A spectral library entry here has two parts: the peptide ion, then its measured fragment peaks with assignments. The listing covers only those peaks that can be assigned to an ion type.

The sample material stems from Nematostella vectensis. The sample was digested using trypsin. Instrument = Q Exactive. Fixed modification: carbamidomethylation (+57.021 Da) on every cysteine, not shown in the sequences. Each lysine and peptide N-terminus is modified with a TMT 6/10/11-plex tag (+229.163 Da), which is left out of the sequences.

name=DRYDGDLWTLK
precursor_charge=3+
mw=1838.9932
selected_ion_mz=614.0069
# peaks
(136.075,0.07) = immonium Y,
(159.091,0.39) = immonium W,
(230.170,0.26) = whole tag,
(251.152,0.06) = b2(2+),
(345.196,0.04) = b1,
(376.275,0.39) = y1,
(418.708,0.02) = b5(2+),
(435.199,0.02) = int. RYD,
(484.270,0.02) = b2-NH3,
(489.359,0.28) = y2,
(532.763,0.09) = b7(2+),
(572.396,0.02) = y3-H2O,
(590.405,0.32) = y3,
(647.332,0.02) = b3-NH3,
(676.325,0.05) = b9(2+),
(762.356,0.02) = b4-NH3,
(776.483,0.09) = y4,
(779.386,0.38) = b4,
(889.568,0.08) = y5,
(934.405,0.10) = b6-NH3,
(951.434,1.00) = b6,
(1047.485,0.04) = b7-NH3,
(1061.610,0.04) = y7,
(1064.527,0.05) = b7,
(1222.602,0.10) = a8,
(1250.599,0.06) = b8,
(1333.631,0.06) = b9-H2O
Confidence: confident, 99%

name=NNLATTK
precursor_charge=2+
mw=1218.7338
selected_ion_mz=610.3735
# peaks
(230.169,1.00) = whole tag,
(316.218,0.04) = a1,
(344.212,0.08) = b1,
(376.275,0.23) = y1,
(430.260,0.05) = a2,
(458.255,0.13) = b2,
(477.321,0.09) = y2,
(543.342,0.05) = a3,
(571.337,0.11) = b3,
(578.370,0.11) = y3,
(601.371,0.08) = parent-H2O(2+),
(601.859,0.24) = parent-NH3(2+),
(642.376,0.10) = b4,
(649.405,0.13) = y4,
(743.423,0.06) = b5,
(762.491,0.04) = y5,
(844.467,0.05) = b6,
(876.528,0.04) = y6
Confidence: confident, 99%